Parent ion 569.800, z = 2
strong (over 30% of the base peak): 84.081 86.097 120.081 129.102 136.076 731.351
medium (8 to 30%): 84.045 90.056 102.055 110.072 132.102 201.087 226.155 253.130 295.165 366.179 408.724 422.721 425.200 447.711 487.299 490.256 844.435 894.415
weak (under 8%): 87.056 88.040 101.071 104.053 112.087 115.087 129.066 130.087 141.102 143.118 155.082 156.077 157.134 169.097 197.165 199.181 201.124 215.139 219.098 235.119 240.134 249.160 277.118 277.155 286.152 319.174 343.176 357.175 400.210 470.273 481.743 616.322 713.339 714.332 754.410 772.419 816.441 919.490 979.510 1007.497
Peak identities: y1+ +L (132.10), y2+ +Y (295.17), b2+ +RE (286.15), b5+ +KMA (616.32), b6+ +D (731.35), b6++ (366.18), b7+ +I (844.44), b7++ (422.72), b8+ +Y (1007.50), y2-H2O+ (277.16), b6-H2O+ (713.34), b6-H2O++ (357.18), a7+ (816.44), a8+ (979.51), imm E-H2O (84.05), imm K-NH3 (84.08), imm L/I (86.10), imm D (88.04), imm E (102.06), imm M (104.05), imm R-NH3 (112.09), imm Y (136.08)
Best match: REKMADIYL
Match probability: 0.98
Competing matches: none
Calculated monoisotopic mass: 1137.5852 Da
Intensity explained: 49%
Order taken from the database: R1-E2, K3-A5

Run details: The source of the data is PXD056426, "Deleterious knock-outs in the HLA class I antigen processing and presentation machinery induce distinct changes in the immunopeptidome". The specimen is from Homo sapiens. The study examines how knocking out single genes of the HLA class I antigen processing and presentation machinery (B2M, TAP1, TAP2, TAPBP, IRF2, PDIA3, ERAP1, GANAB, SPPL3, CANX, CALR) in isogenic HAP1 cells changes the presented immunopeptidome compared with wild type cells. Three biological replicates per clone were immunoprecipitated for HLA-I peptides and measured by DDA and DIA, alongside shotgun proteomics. No protease was added before measurement. The instrument in this experiment was Q Exactive HF; ions were fragmented by HCD.